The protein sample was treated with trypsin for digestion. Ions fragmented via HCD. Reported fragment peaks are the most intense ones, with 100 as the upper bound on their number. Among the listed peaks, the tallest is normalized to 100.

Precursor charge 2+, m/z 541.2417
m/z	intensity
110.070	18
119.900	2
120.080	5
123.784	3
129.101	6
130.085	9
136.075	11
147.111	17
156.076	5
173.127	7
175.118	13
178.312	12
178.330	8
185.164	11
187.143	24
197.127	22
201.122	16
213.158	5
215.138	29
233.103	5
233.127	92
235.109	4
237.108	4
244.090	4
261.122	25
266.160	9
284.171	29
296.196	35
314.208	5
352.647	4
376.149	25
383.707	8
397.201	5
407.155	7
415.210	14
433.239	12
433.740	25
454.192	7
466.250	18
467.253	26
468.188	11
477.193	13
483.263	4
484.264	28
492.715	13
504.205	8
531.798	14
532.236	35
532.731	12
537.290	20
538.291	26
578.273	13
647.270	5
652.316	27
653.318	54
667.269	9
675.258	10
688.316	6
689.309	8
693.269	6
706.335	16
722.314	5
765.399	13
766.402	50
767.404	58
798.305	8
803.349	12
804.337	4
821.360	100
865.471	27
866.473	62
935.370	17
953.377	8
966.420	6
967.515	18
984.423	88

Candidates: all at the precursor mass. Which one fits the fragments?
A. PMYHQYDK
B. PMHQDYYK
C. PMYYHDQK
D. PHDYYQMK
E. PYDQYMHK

E - PYDQYMHK.

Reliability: secure
Annotated peaks: 147.111 y1 | 284.171 y2 | 415.210 y3 | 578.273 y4 | 706.335 y5 | 821.360 y6 | 984.423 y7 | 492.715 y7^2 | 261.122 b2 | 376.149 b3 | 504.205 b4 | 667.269 b5 | 798.305 b6 | 935.370 b7 | 468.188 b7^2 | 129.101 y1-H2O | 130.085 y1-NH3 | 266.160 y2-H2O | 397.201 y3-H2O | 689.309 y5-NH3 | 803.349 y6-H2O | 804.337 y6-NH3 | 966.420 y7-H2O | 233.127 a2 | 532.236 precursor-H2O^2 | 532.731 precursor-NH3^2 | 244.090 internal-DQ | 407.155 internal-YDQ | 110.070 immonium H | 136.075 immonium Y